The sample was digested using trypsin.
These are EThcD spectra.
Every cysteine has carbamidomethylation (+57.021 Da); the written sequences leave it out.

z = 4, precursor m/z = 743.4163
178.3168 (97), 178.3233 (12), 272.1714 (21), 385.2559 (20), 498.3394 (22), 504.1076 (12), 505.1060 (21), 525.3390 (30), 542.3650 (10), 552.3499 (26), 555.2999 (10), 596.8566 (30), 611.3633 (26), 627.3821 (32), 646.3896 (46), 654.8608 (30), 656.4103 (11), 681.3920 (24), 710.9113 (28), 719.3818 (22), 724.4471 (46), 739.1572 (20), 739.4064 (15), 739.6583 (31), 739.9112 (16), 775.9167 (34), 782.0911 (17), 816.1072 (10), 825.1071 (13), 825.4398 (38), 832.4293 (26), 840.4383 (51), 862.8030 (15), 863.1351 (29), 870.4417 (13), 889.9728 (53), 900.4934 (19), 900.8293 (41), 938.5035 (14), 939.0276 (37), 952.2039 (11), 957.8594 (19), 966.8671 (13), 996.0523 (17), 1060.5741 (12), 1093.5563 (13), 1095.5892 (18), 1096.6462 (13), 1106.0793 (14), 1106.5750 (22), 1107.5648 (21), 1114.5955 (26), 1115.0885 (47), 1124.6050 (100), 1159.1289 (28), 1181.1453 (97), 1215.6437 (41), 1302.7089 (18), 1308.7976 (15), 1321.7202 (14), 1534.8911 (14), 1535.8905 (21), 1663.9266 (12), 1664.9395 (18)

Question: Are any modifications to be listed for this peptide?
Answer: Nope.

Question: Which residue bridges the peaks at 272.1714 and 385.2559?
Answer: Gap of 113.0845 observed, consistent with residue mass 113.0841 for leucine or isoleucine (L/I).

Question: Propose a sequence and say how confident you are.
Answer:
#1 LAQLVNLAQQLVEPERGNEQLELIPR 0.99

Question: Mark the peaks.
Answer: 272.1714 y(2)+ | 385.2559 y(3)+ | 498.3394 y(4)+ | 525.3390 b(5)+ | 542.3650 c(5)+ | 611.3633 z(5)+ | 627.3821 y(5)+ | 654.8608 z(11)++ | 656.4103 c(6)+ | 719.3818 z(12)++ | 724.4471 z(6)+ | 739.1572 precursor-NH3++++ | 739.4064 precursor-NH3++++ M+1 | 739.6583 precursor-NH3++++ M+2 | 739.9112 precursor-NH3++++ M+3 | 775.9167 y(13)++ | 816.1072 y(21)+++ | 832.4293 z(14)++ | 840.4383 y(14)++ | 889.9728 y(15)++ | 938.5035 z(16)++ | 939.0276 c(17)++ | 996.0523 c(18)++ | 1060.5741 c(19)++ | 1095.5892 z(9)+ | 1096.6462 c(10)+ | 1124.6050 c(20)++ | 1181.1453 c(21)++ | 1215.6437 z(21)++ | 1308.7976 c(12)+ | 1321.7202 z(23)++ | 1534.8911 c(14)+ | 1535.8905 c(14)+ M+1 | 1663.9266 c(15)+ | 1664.9395 c(15)+ M+1

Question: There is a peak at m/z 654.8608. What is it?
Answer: The identity of the m/z 654.8608 peak is z(11)++: the last 11 residues (RGNEQLELIPR), charge 2+.

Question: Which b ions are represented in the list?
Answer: b5.